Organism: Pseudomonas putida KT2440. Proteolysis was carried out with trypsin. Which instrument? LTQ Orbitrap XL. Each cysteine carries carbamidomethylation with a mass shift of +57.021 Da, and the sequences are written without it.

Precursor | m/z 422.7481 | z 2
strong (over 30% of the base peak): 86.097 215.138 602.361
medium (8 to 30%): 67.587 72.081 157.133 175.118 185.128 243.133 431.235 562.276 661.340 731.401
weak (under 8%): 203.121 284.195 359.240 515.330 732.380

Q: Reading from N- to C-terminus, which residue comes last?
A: Arginine, i.e. R.

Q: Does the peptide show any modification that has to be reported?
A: No, there is none to report.

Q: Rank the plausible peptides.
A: LESGVALR [very high]

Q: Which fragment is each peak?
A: 175.118: y1+, 359.240: y3+, 515.330: y5+, 602.361: y6+, 731.401: y7+, 243.133: b2+, 215.138: a2+, 157.133: int AL-CO, 185.128: int AL, 284.195: int VAL, 72.081: V immonium, 86.097: L/I immonium

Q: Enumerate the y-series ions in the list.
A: y1, y3, y5, y6 and y7.

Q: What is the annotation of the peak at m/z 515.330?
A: m/z 515.330, ion y5+, the last 5 residues (GVALR), charge 1+.